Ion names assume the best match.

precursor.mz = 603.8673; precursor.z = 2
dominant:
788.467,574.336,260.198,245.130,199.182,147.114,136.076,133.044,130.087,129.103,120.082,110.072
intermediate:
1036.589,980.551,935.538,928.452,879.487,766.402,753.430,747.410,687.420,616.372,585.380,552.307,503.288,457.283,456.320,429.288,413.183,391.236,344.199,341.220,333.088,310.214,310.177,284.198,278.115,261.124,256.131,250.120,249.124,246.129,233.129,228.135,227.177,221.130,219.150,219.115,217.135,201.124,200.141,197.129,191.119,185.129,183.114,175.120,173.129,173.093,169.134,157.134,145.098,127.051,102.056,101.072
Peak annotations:
102.06: imm(E)
110.07: imm(H)
129.10: y1-H2O
130.09: y1-NH3
147.11: y1
199.18: a2
227.18: b2
260.20: y2
341.22: b3
503.29: y4
574.34: b5-NH3
616.37: y5
687.42: b6-NH3
753.43: y6
980.55: y8
Peptide: LLNLHLENLK (99%)
Modifications: none
Theoretical neutral mass: 1205.7132 Da
Mass error: +5.7 ppm
Intensity explained: 30%
Bond coverage: 7 of 9
Source protein: Nucleoporin NSP1 (NSP1, A0A1D8PGV7)
Position in protein: 685-694
Species: Candida albicans
Precursor neutral mass: 1205.720 Da
Residues the ladder does not order: E7-N8

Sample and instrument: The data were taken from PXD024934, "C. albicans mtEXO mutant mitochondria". The analysed material came from Candida albicans. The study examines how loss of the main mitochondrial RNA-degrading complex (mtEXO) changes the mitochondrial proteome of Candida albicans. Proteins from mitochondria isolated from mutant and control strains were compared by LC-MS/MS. Sample conditions: material: isolated mitochondria; extract: FASP trypsin digest. The digesting enzyme was trypsin. Instrument used: LTQ Orbitrap Elite. Fragmentation used: HCD.